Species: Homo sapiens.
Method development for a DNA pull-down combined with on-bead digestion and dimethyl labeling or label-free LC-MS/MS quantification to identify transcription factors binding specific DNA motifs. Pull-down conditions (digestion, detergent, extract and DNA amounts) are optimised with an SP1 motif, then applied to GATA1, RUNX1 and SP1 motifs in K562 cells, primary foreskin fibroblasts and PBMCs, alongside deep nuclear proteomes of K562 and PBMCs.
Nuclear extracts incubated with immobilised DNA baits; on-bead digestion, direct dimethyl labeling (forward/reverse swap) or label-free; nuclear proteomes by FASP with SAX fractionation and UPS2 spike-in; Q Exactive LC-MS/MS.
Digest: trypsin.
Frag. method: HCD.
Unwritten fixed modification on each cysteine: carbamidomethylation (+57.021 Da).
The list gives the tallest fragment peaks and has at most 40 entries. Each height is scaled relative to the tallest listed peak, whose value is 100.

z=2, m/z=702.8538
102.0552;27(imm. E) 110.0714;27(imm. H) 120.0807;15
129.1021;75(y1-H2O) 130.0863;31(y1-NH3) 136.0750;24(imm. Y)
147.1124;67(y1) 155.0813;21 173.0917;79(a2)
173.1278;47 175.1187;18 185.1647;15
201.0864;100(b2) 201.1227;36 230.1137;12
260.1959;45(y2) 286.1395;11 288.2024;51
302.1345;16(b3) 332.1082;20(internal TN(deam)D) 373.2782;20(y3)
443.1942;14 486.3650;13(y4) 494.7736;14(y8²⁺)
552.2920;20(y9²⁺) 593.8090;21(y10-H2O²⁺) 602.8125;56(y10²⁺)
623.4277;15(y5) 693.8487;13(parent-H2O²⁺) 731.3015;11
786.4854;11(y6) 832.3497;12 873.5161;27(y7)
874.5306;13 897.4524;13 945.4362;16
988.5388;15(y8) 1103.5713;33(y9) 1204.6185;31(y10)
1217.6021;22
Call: AETN(deam)DSYHIILK
Assignment confidence: secure
Calculated mass: 1403.6933 Da
Share of listed intensity explained: 71%
Backbone bonds with an ion: 10 of 11
From protein: Alpha-globin transcription factor CP2 (TFCP2, Q12800)
Protein positions: 491-502